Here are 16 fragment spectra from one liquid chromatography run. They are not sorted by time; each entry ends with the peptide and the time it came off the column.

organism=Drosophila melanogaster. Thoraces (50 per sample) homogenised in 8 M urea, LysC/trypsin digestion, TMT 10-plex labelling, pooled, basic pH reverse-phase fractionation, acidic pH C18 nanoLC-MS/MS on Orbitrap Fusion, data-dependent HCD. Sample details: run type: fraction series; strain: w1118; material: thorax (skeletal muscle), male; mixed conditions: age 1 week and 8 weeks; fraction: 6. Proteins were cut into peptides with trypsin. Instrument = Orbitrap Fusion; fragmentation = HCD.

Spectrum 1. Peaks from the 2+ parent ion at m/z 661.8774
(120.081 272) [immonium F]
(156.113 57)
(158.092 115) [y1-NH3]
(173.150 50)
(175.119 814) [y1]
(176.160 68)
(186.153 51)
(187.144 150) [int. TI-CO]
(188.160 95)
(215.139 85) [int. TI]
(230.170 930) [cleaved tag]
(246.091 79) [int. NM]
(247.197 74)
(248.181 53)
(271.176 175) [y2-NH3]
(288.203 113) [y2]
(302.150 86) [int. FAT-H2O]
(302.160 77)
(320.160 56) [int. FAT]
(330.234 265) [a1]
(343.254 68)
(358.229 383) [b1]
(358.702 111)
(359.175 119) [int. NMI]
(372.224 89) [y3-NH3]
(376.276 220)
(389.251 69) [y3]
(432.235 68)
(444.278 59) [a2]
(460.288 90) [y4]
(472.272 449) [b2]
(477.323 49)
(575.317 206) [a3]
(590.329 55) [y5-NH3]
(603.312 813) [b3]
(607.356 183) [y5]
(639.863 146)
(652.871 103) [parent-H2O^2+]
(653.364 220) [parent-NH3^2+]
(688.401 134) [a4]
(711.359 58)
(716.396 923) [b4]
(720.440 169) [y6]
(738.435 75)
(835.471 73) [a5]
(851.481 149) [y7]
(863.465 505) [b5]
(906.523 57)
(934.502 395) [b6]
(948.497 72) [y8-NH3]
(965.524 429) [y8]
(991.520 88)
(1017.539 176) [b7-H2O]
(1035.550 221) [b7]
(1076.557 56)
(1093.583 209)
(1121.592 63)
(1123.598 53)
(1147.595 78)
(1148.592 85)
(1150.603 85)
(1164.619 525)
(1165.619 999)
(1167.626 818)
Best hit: (tmt)-QNMIFATIR
Estimated confidence: very high
tR = 73.3 min

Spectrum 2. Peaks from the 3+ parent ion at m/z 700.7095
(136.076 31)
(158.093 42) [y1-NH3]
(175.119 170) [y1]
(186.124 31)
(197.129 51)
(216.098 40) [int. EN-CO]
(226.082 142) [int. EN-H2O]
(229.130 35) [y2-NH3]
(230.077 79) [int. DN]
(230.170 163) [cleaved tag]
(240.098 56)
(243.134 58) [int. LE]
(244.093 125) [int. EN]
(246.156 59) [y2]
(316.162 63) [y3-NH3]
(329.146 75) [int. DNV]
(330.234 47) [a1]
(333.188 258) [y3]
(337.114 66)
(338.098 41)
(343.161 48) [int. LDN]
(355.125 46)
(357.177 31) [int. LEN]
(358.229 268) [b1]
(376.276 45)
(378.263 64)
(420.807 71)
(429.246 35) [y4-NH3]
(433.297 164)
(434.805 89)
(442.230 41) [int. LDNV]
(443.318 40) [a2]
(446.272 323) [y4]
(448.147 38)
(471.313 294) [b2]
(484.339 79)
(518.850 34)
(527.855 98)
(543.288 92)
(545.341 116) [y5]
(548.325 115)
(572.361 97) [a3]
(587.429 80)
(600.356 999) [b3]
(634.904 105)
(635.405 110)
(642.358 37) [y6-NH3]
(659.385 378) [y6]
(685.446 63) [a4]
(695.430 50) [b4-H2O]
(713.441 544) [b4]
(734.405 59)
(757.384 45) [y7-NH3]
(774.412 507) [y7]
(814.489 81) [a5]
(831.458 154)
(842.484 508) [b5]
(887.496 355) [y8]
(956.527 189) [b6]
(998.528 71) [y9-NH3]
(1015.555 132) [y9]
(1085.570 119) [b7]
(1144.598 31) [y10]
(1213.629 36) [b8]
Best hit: (tmt)-QLELENEQLDNVISAR
Estimated confidence: very high
tR = 82.9 min

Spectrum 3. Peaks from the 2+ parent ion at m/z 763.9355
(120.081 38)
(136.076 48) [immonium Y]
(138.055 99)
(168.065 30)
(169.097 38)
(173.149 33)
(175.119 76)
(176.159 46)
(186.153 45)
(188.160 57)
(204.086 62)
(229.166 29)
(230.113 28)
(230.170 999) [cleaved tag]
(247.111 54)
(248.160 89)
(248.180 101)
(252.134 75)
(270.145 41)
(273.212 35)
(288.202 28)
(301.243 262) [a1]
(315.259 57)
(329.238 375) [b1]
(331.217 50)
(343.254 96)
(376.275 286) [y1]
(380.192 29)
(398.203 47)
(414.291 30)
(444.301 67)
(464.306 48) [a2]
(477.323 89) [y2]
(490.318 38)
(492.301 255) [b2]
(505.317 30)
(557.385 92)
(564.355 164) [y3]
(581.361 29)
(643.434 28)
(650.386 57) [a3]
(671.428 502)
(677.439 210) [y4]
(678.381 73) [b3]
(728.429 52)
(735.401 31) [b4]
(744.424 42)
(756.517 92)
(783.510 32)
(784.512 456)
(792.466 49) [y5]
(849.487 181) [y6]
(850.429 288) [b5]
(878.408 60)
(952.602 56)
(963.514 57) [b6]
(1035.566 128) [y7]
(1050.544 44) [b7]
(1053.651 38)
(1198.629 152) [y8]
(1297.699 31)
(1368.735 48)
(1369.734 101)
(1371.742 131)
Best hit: (tmt)-VYWGDISTK(tmt)
Estimated confidence: very high
tR = 76.0 min

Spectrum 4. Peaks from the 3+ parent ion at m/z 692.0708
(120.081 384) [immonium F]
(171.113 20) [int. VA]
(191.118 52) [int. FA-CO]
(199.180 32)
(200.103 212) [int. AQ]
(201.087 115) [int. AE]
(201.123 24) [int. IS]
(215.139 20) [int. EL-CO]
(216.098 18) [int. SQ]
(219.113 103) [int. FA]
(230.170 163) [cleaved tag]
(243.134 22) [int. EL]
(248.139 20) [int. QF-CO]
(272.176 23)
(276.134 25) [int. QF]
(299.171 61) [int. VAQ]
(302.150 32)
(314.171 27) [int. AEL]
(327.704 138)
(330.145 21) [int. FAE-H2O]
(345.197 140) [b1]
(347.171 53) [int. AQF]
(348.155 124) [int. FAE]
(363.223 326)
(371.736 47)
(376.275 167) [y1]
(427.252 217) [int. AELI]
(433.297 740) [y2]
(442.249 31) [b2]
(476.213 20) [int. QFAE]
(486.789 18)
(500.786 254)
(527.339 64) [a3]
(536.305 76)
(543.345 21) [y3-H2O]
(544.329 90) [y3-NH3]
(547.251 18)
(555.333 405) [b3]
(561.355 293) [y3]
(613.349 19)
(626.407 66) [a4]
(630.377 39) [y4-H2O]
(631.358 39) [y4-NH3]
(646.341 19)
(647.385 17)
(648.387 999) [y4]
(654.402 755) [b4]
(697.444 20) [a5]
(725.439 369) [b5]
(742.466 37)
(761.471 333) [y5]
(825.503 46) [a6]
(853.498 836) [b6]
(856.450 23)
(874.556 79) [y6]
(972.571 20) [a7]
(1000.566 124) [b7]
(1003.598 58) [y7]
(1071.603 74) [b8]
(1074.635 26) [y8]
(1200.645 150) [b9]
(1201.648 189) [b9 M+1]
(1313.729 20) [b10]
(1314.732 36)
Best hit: (tmt)-DPIVAQFAELISQGK(tmt)
Estimated confidence: very high
tR = 142.5 min

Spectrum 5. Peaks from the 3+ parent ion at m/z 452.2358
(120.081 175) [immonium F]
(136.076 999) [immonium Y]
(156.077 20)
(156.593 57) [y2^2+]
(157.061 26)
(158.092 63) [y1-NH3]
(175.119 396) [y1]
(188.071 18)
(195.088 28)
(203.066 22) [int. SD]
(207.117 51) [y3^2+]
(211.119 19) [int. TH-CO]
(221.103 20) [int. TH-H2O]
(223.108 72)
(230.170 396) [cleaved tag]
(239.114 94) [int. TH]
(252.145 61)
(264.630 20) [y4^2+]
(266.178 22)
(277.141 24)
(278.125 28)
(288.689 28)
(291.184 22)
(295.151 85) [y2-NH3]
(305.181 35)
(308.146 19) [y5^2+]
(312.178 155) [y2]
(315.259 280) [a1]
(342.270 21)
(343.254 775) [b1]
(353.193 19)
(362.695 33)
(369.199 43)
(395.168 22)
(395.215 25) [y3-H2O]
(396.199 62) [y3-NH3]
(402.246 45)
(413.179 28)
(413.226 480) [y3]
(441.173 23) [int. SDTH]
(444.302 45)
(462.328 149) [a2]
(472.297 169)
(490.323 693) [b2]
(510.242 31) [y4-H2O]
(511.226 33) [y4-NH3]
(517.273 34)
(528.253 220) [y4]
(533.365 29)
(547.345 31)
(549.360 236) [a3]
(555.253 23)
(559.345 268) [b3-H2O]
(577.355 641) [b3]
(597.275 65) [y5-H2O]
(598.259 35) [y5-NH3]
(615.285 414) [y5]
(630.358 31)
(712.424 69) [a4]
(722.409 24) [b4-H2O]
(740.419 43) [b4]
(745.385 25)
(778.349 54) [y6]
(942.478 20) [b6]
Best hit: (tmt)-LFSYSDTHR
Estimated confidence: very high
tR = 42.2 min

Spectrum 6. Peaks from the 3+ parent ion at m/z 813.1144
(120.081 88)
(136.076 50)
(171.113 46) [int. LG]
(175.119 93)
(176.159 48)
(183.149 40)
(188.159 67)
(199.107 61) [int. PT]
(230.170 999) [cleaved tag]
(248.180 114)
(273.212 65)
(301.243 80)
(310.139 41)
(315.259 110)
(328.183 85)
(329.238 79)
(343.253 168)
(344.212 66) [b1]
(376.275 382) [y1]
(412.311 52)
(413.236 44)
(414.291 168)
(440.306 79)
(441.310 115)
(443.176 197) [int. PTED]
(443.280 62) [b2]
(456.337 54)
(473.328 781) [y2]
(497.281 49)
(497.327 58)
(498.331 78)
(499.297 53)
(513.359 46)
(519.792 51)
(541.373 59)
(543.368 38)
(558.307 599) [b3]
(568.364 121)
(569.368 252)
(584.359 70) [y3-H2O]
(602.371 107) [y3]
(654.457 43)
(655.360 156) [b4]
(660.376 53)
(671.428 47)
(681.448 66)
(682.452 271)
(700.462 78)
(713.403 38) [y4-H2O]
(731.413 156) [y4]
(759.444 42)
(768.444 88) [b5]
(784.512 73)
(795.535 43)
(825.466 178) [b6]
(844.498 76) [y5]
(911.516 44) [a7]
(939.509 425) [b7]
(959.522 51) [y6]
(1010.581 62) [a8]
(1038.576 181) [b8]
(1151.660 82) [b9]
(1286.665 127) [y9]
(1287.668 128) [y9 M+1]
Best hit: (tmt)-NVDPLGNVIPTEDIEEPK(tmt)
Estimated confidence: very high
tR = 102.1 min

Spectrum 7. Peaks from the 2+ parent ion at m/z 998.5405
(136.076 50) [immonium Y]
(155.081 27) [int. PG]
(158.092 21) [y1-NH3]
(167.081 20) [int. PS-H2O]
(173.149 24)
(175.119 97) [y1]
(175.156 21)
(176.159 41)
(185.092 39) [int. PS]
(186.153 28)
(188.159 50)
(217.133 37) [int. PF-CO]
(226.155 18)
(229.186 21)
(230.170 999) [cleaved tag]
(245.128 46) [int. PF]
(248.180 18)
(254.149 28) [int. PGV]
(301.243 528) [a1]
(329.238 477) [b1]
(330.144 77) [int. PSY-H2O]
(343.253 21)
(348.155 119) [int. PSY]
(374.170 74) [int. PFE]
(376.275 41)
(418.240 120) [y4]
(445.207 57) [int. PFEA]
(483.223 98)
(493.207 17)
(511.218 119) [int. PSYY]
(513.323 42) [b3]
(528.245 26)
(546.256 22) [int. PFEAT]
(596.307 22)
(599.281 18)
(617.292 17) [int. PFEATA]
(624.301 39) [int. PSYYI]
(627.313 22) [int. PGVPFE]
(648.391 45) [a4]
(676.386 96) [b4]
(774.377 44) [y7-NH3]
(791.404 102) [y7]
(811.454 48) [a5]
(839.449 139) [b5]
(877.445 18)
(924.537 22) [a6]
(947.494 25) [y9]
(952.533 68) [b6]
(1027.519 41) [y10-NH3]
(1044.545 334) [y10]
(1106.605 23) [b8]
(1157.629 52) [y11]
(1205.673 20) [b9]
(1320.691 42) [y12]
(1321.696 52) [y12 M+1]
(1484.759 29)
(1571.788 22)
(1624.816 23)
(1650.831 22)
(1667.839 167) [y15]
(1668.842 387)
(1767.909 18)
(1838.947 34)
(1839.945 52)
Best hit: (tmt)-VPSYYIPGVPFEATAR
Estimated confidence: very high
tR = 107.9 min

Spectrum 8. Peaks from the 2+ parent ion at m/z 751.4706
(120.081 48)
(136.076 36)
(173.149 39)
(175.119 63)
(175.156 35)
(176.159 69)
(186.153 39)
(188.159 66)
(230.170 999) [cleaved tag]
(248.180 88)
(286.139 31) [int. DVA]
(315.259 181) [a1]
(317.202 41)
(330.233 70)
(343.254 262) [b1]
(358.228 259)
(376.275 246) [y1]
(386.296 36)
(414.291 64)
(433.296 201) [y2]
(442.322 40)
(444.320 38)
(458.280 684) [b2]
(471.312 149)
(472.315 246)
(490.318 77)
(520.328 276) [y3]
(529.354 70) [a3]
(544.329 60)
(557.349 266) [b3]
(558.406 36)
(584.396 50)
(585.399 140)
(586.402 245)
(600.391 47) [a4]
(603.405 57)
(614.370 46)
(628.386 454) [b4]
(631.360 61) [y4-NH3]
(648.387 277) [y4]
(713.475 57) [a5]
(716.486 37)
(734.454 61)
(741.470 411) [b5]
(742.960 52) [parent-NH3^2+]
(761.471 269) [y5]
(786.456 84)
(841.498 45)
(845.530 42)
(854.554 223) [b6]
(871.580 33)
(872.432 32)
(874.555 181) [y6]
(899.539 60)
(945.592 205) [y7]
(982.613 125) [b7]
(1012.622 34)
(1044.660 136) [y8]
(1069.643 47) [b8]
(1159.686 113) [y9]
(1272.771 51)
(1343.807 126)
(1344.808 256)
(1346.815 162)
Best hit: (tmt)-LDVALLQSGK(tmt)
Estimated confidence: very high
tR = 92.1 min

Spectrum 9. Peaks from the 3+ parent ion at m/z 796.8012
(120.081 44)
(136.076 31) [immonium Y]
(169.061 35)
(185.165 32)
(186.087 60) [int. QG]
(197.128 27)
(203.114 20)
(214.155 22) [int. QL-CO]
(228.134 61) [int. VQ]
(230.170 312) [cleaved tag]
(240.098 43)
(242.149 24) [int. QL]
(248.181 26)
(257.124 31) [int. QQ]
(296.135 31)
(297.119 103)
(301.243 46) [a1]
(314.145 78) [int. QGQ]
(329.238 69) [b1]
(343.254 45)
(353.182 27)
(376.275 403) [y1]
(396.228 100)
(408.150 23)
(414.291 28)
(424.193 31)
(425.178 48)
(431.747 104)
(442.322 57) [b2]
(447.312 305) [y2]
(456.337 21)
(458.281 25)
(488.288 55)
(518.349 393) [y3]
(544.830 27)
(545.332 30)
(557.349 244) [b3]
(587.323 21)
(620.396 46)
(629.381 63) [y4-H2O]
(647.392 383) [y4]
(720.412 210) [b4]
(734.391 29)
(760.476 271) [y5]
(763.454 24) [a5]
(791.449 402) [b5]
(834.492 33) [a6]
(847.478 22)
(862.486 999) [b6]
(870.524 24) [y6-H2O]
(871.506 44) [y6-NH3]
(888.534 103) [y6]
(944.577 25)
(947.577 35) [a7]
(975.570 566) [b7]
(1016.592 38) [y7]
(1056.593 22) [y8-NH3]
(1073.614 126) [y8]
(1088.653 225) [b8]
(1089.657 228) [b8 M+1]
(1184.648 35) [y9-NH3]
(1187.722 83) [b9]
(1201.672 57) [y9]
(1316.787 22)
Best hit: (tmt)-VIDYAALLVQGQQLEAAK(tmt)
Estimated confidence: very high
tR = 132.2 min

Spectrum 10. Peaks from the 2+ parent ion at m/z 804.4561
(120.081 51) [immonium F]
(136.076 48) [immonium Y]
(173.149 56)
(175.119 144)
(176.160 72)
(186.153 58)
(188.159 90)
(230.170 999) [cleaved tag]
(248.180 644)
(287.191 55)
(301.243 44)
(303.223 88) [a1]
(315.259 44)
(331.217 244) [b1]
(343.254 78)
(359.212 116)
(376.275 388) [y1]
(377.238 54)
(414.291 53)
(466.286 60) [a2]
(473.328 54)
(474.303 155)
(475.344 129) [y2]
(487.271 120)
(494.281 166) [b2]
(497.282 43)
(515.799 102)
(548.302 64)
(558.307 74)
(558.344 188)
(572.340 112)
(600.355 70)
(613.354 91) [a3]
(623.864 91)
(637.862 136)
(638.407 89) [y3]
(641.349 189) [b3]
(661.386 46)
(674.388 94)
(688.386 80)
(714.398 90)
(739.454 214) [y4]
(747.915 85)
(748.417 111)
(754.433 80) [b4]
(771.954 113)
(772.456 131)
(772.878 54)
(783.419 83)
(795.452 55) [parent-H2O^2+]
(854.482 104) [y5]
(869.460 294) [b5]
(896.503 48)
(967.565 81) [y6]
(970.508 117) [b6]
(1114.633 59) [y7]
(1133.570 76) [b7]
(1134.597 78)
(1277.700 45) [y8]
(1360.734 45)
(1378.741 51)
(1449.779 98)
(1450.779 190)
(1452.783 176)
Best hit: (tmt)-TYFLDTYVK(tmt)
Estimated confidence: very high
tR = 90.2 min

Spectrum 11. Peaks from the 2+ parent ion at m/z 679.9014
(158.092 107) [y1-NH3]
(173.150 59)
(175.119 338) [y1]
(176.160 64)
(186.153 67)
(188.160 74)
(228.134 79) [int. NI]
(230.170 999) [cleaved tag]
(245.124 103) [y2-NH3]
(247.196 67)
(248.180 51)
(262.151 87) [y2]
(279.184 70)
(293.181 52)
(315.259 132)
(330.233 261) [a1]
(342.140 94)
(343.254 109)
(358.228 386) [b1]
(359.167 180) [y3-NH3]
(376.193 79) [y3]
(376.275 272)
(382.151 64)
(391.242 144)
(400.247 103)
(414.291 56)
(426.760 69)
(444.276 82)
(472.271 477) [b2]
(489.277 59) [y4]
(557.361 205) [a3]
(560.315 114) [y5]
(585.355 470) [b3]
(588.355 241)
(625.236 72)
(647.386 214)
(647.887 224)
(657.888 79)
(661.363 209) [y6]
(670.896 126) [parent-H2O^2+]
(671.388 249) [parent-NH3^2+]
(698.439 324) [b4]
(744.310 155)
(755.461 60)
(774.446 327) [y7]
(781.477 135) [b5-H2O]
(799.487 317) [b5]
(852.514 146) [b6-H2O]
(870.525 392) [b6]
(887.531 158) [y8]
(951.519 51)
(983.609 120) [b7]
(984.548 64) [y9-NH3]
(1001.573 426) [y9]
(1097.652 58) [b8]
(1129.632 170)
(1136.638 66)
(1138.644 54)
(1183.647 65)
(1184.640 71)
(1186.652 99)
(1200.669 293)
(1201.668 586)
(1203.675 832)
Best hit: (tmt)-QNILTAINSR
Estimated confidence: very high
tR = 59.7 min

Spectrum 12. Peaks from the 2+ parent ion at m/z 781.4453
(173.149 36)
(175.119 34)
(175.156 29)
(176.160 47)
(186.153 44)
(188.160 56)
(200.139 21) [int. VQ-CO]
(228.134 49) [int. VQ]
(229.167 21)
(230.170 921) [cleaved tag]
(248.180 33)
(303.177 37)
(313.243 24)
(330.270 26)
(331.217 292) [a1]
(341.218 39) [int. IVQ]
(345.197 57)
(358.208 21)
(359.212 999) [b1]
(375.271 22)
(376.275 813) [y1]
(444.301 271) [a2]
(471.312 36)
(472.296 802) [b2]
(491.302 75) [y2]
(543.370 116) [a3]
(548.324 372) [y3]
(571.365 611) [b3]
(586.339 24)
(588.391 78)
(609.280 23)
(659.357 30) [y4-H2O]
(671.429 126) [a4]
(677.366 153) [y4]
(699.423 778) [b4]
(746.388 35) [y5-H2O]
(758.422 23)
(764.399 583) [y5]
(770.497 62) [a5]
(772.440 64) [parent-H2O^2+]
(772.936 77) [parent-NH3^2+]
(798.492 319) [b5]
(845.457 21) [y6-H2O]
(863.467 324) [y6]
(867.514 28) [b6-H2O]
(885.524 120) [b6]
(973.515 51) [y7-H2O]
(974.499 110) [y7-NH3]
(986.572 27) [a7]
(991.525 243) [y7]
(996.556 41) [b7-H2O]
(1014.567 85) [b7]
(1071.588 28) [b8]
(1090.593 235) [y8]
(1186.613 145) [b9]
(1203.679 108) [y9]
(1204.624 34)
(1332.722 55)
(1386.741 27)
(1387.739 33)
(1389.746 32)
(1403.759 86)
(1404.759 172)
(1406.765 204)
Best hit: (tmt)-EIVQVSEGDK(tmt)
Estimated confidence: very high
tR = 46.2 min

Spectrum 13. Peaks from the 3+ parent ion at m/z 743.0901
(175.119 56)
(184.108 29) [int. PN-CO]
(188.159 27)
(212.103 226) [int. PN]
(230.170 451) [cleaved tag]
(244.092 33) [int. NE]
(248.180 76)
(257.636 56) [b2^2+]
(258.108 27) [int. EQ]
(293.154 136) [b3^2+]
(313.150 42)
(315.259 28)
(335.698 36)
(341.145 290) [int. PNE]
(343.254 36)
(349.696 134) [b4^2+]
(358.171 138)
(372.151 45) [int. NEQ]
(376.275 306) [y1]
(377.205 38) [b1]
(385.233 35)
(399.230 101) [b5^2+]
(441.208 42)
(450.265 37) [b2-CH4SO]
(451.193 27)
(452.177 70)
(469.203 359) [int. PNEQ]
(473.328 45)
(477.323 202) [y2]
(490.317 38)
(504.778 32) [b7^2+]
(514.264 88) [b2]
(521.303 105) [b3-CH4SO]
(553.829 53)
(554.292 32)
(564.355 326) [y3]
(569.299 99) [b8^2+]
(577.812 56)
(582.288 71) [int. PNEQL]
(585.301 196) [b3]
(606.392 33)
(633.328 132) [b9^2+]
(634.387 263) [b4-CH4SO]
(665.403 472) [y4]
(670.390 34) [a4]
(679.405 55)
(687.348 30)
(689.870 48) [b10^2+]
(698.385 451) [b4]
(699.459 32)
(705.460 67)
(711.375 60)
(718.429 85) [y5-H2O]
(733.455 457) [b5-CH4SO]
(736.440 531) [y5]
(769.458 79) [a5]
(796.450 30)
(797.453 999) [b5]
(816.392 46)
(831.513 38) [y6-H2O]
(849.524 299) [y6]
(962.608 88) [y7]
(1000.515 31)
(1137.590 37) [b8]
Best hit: (tmt)-M(ox)HALVPNEQLLATSTK(tmt)
Estimated confidence: very high
tR = 63.6 min

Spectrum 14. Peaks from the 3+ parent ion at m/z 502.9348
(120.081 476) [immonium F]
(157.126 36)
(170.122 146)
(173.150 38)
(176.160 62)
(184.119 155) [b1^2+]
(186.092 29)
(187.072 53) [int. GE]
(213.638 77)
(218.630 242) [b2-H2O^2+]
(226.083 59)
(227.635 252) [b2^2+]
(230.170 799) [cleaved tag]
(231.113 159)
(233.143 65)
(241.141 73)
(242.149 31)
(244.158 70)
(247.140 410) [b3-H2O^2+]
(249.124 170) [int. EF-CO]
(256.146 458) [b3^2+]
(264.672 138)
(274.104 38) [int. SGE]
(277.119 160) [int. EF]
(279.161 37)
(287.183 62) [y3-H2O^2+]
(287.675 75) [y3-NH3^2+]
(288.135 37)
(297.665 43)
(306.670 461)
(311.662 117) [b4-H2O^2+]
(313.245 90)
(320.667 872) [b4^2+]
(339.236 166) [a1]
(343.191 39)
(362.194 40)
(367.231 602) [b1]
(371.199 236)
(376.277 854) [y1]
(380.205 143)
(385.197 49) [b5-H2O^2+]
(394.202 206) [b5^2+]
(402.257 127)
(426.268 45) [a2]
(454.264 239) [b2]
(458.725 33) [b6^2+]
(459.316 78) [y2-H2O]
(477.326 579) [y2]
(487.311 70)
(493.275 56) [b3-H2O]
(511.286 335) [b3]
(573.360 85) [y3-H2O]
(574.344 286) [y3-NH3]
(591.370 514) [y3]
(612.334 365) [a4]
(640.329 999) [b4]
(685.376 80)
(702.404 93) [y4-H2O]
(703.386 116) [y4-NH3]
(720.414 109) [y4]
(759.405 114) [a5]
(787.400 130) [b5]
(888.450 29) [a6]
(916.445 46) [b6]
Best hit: (tmt)-HSGEFENTK(tmt)
Estimated confidence: very high
tR = 28.5 min

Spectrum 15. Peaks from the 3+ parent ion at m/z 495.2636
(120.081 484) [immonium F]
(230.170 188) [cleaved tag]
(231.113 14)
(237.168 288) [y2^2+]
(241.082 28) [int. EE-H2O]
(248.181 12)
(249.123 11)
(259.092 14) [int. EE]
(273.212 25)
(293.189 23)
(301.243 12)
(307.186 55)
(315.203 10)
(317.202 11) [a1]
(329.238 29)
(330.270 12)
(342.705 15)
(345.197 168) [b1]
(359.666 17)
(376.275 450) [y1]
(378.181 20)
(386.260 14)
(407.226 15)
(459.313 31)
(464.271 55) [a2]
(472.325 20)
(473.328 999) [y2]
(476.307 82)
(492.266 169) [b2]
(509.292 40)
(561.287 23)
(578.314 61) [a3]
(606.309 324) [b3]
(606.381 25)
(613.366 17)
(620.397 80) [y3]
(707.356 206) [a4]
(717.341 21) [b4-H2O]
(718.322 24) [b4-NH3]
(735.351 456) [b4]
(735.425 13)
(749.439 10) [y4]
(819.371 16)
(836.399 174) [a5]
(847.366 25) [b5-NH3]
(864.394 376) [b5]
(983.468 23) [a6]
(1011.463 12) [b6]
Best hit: (tmt)-DFNEEFPK(tmt)
Estimated confidence: very high
tR = 60.2 min

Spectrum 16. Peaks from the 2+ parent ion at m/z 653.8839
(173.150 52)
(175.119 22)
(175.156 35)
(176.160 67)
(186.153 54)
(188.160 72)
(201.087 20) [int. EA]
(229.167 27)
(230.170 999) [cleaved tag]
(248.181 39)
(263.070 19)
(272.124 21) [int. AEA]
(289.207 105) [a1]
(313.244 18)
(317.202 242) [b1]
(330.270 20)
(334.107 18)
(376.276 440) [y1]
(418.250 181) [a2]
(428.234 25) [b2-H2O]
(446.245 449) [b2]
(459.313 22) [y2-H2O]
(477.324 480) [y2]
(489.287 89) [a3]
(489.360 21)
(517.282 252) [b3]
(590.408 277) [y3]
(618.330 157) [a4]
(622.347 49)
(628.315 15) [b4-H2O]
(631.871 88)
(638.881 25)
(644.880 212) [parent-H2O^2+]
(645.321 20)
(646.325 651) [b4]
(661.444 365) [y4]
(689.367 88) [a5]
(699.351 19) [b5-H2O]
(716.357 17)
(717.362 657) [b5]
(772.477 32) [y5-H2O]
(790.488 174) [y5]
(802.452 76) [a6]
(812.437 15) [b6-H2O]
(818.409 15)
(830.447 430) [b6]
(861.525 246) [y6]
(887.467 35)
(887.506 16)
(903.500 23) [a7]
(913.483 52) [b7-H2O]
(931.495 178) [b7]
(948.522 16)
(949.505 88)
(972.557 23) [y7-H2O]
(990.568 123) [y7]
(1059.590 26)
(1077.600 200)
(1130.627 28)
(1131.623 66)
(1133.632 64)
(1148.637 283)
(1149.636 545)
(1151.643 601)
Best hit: (tmt)-SEAEALTK(tmt)
Estimated confidence: very high
tR = 36.8 min